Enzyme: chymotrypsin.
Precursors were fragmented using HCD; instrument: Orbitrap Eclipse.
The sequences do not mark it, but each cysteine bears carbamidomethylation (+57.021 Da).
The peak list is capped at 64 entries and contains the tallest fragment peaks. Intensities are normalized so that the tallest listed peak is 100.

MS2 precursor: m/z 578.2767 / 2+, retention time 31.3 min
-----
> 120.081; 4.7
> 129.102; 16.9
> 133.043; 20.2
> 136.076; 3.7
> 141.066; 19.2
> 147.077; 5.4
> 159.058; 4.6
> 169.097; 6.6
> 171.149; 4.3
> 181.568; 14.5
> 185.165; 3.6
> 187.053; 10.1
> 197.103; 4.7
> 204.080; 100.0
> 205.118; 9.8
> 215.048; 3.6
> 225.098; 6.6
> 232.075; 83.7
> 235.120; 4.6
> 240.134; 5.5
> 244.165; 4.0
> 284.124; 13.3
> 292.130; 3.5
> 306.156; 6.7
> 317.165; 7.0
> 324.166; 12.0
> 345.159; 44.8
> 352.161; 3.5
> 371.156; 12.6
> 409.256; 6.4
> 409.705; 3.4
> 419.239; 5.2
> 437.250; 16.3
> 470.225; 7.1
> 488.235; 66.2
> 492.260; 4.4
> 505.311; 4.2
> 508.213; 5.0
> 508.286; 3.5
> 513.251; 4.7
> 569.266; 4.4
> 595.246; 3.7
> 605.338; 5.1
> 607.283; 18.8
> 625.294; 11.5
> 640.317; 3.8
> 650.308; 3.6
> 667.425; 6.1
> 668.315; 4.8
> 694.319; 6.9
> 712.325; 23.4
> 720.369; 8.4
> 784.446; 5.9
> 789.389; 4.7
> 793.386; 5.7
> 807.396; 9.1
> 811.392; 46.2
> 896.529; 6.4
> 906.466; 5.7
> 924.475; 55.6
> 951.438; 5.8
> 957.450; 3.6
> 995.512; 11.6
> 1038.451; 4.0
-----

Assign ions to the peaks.
204.080 is a_2, 232.075 is b_2, 488.235 is y_5, 924.475 is y_9, 811.392 is y_8, 345.159 is b_3, 712.325 is y_7, 133.043 is a_1, 607.283 is y_6-H2O, 437.250 is internal IVSH, 284.124 is internal PAD, 371.156 is internal PADS, 324.166 is internal VSH, 995.512 is y_10, 625.294 is y_6, 205.118 is y_2, 470.225 is y_5-H2O, 317.165 is a_3, 694.319 is y_7-H2O, 306.156 is internal HPA, 225.098 is internal SH, 169.097 is internal PA, 951.438 is b_9, 793.386 is y_8-H2O, 906.466 is y_9-H2O, 668.315 is b_6, 197.103 is internal SH-CO, 513.251 is b_5-H2O, 235.120 is internal HP, 569.266 is p-H2O++, 650.308 is b_6-H2O, 409.705 is b_8-H2O++

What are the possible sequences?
{"CAIVSHPADSV": "very strong"}

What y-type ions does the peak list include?
y2, y5, y6, y7, y8, y9 and y10.

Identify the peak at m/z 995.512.
m/z 995.512 is due to y_10, that is, the last 10 residues (AIVSHPADSV), charge 1+.

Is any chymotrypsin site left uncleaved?
Zero missed sites.

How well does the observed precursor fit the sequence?
Referenced to the computed m/z of 578.2768, the error is -0.1 ppm.